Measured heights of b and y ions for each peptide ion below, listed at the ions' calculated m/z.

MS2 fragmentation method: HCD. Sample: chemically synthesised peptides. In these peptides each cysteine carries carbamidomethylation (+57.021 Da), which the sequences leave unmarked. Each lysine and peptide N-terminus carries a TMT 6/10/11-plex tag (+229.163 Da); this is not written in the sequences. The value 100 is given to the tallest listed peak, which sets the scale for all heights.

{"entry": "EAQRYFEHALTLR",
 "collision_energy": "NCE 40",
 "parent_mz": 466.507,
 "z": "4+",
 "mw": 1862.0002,
 "mass": [577.30, 175.12, 502.33, 389.25, 573.37, 357.71, 512.77, 439.24, 359.21, 288.20, 645.83, 430.25, 430.89, 558.31, 355.72, 710.43, 1153.58, 681.34, 839.47, 714.41, 1024.54],
 "height": [100, 55, 45, 38, 38, 29, 25, 16, 14, 12, 12, 10, 10, 9, 4, 4, 4, 3, 3, 1, 1],
 "assignment": ["b7²⁺", "y1", "y4", "y3", "y5", "b4²⁺", "b6²⁺", "b5²⁺", "b1", "y2", "b8²⁺", "b2", "b8³⁺", "b3", "y6²⁺", "y6", "b7", "b9²⁺", "y7", "b4", "b6"]}

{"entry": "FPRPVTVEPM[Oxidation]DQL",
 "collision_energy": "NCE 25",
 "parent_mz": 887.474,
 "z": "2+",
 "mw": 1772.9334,
 "mass": [757.90, 821.93, 619.28, 1155.67, 377.24, 578.34, 700.38, 1397.71, 1026.63, 260.16, 626.87, 630.39, 826.51, 375.19, 748.32, 1399.76, 699.36, 927.56, 1514.79, 513.82, 1144.56],
 "height": [100, 50, 39, 31, 22, 17, 10, 8, 7, 4, 4, 4, 4, 3, 3, 3, 2, 2, 2, 1, 1],
 "assignment": ["b11²⁺", "b12²⁺", "y5", "b8", "b1", "b8²⁺", "b10²⁺", "y12", "b7", "y2", "b9²⁺", "b3", "b5", "y3", "y6", "b10", "y12²⁺", "b6", "b11", "b7²⁺", "y10"]}

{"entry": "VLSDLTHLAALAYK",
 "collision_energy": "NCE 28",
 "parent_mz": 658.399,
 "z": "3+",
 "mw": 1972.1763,
 "mass": [625.87, 590.35, 498.29, 554.83, 610.38, 539.34, 865.53, 682.41, 717.93, 723.46, 794.50, 858.51, 376.28, 978.62, 644.38, 558.34, 757.47, 799.46, 665.41, 995.57, 329.24, 608.87],
 "height": [100, 73, 66, 61, 54, 46, 39, 36, 34, 33, 32, 20, 19, 11, 10, 6, 4, 4, 2, 2, 1, 1],
 "assignment": ["b10²⁺", "b9²⁺", "b7²⁺", "b8²⁺", "y3", "y2", "y6", "b11²⁺", "b12²⁺", "y4", "y5", "b6", "y1", "y7", "b4", "y8²⁺", "b5", "b13²⁺", "y10²⁺", "b7", "b1", "y9²⁺"]}